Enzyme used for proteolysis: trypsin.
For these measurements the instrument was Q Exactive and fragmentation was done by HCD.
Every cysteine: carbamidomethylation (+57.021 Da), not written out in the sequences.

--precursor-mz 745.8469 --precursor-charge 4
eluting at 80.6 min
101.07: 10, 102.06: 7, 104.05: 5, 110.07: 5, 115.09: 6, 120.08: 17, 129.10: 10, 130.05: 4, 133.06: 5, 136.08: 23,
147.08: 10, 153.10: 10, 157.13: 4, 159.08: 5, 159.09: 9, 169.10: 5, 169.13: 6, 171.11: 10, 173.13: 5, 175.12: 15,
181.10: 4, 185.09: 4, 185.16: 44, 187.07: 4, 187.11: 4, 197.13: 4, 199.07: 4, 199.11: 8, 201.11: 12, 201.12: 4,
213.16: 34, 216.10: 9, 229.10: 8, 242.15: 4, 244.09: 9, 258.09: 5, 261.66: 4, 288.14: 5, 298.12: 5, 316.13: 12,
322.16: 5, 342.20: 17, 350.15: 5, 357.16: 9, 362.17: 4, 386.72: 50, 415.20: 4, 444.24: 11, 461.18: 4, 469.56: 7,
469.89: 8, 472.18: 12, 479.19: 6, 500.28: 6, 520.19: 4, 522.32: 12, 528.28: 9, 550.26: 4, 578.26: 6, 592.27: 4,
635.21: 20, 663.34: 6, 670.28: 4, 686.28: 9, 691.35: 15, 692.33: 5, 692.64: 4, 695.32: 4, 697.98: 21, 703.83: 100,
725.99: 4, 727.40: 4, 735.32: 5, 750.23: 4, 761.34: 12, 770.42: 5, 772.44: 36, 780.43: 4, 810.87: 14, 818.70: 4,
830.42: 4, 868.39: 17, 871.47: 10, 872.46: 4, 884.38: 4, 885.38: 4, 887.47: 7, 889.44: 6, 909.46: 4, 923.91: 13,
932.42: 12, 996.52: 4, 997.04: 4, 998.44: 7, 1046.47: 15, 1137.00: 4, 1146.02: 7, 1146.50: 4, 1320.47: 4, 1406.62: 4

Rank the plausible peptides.
IVEWYPTPMQDVDPCFDDPSEKRR, very strong

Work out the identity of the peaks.
175.12 = y1, 772.44 = y6, 386.72 = y6++, 887.47 = y7, 444.24 = y7++, 703.83 = y11++, 469.56 = y11+++, 761.34 = y12++, 810.87 = y13++, 868.39 = y14++, 932.42 = y15++, 1046.47 = y17++, 697.98 = y17+++, 213.16 = b2, 342.20 = b3, 528.28 = b4, 691.35 = b5, 889.44 = b7, 695.32 = y11-NH3++, 923.91 = y15-NH3++, 1137.00 = y19-NH3++, 185.16 = a2, 500.28 = a4, 171.11 = int(PT-CO), 181.10 = int(PT-H2O), 185.09 = int(PS), 199.11 = int(PT), 201.11 = int(PM-CO), 216.10 = int(QD-CO), 229.10 = int(PM), 244.09 = int(QD), 258.09 = int(PC), 288.14 = int(EW-CO), 298.12 = int(EW-H2O), 316.13 = int(EW), 322.16 = int(WY-CO), 350.15 = int(WY), 357.16 = int(PMQ), 362.17 = int(YPT), 415.20 = int(VEW), 461.18 = int(EWY-H2O), 472.18 = int(PMQD), 479.19 = int(EWY), 520.19 = int(DPCF), 578.26 = int(VEWY), 635.21 = int(PCFDD), 670.28 = int(PTPMQD), 686.28 = int(PMQDVD), 101.07 = immonium Q, 102.06 = immonium E, 104.05 = immonium M, 120.08 = immonium F, 136.08 = immonium Y, 159.09 = immonium W, 469.89 = y11+++ isotope

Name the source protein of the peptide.
Small ribosomal subunit protein mS33 (AXG93_1862s1120, A0A176W9V7), residues 37 to 60 (other genes whose proteins hold it: 1).

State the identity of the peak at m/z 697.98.
At m/z 697.98: y17+++, corresponding to the last 17 residues (PMQDVDPCFDDPSEKRR), charge 3+.